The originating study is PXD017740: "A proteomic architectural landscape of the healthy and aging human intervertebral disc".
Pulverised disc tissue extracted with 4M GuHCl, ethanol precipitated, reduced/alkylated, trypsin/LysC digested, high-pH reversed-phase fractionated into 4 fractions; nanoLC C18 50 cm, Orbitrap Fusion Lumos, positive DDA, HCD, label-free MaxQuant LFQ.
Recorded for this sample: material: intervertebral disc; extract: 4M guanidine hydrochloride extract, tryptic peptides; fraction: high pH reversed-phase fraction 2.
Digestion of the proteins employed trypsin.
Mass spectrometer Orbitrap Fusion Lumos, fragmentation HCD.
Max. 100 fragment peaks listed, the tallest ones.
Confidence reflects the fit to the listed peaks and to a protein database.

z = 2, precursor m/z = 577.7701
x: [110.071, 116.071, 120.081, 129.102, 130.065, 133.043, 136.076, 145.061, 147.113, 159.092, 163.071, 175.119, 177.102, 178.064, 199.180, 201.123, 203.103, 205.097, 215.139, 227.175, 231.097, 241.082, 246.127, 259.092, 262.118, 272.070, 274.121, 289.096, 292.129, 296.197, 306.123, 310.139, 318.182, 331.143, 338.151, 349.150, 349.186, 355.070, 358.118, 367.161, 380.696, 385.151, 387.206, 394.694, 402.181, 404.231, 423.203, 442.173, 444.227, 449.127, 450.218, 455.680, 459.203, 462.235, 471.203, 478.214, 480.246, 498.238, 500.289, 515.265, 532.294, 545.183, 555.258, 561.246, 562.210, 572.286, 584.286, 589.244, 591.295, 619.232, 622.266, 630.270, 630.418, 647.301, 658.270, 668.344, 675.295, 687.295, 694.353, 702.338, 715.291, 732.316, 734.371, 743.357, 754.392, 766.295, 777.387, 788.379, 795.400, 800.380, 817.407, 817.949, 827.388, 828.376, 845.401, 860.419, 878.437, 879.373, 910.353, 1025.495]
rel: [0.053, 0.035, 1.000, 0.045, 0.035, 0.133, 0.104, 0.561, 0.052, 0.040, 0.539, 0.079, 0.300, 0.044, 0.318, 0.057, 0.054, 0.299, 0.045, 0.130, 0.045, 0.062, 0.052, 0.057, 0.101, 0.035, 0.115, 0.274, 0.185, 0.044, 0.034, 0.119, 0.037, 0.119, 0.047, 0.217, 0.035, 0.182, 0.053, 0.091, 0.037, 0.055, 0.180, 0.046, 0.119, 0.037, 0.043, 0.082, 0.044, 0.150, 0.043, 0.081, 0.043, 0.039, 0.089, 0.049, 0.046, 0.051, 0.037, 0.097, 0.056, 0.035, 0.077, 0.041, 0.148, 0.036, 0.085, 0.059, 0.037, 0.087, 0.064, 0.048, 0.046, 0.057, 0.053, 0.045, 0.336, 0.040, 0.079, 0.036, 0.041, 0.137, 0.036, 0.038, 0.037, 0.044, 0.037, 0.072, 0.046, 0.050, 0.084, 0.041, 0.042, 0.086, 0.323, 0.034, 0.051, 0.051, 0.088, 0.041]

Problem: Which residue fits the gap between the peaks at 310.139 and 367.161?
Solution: Delta = 57.022; match: glycine (G) (residue mass 57.021).

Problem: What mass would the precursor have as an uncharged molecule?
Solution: A neutral mass of 1153.526 Da follows from (m/z − 1.00728) × 2.

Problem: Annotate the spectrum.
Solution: y2 +GS 163.07 | y3 +F 310.14 | y4 +G 367.16 | y5 +L 480.25 | b2 +LL 227.18 | b3 +C(cam) 387.21 | b4 +Q 515.27 | b5 +C(cam) 675.30 | b6 +L 788.38 | b7 +G 845.40 | y2-H2O 145.06 | y3-H2O 292.13 | y4-H2O 349.15 | y5-H2O 462.24 | y6-H2O 622.27 | y8-H2O 910.35 | b4-NH3 498.24 | b5-NH3 658.27 | b7-H2O 827.39 | b7-NH3 828.38 | a2 199.18 | a5 647.30 | a7 817.41 | internal GF-CO 177.10 | internal GF 205.10 | internal LC(cam)-CO 246.13 | internal GFG 262.12 | internal LC(cam) 274.12 | internal C(cam)Q 289.10 | internal LGF 318.18 | internal C(cam)LG 331.14 | internal LC(cam)Q 402.18 | internal C(cam)QC(cam) 449.13 | internal QC(cam)LG 459.20 | internal C(cam)LGF 478.21 | internal LC(cam)QC(cam) 562.21 | imm. F 120.08 | imm. C(cam) 133.04

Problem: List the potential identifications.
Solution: LLC(cam)QC(cam)LGFGS
Match confidence: 0.99
Other candidates: -

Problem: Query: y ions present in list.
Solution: y2, y3, y4 and y5.

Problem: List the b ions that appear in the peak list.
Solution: b2, b3, b4, b5, b6 and b7.

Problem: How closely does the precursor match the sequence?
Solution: We calculate m/z 577.7703, so the error is -0.3 ppm.